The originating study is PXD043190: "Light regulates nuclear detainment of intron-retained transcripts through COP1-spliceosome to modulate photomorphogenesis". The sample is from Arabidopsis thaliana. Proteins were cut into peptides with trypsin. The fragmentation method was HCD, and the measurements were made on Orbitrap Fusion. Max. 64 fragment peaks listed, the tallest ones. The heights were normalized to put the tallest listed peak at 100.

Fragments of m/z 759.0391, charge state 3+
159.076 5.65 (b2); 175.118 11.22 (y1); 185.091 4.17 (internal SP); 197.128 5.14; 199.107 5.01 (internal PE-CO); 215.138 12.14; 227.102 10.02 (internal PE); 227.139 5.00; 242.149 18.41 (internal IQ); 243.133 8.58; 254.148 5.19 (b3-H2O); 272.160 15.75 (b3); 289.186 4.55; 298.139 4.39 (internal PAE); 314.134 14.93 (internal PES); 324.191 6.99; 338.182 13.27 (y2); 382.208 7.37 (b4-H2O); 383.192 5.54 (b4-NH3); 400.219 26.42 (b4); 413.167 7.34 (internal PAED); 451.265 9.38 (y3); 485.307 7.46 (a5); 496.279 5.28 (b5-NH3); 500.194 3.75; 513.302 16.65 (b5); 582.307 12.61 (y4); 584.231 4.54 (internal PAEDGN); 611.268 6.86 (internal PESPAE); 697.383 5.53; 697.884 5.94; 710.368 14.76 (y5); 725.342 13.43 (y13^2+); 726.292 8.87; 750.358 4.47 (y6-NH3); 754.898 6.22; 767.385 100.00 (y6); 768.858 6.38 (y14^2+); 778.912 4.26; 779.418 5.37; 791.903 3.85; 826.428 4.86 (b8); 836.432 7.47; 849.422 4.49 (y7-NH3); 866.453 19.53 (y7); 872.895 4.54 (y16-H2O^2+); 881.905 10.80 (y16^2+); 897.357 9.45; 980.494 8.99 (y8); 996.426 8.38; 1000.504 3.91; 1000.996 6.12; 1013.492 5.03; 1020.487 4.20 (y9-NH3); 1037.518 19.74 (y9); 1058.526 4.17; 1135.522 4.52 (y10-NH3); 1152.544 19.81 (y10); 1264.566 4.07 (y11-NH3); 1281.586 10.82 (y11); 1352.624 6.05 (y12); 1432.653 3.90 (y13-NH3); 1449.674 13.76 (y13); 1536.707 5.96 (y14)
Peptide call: SAIQLPESPAEDGNVGQMLYR [confident, 99%]
Mods: none | Formula: C97H155N27O34S | Theoretical neutral mass: 2274.0950 Da | Error: +0.2 ppm | Bond coverage: 18 of 20 | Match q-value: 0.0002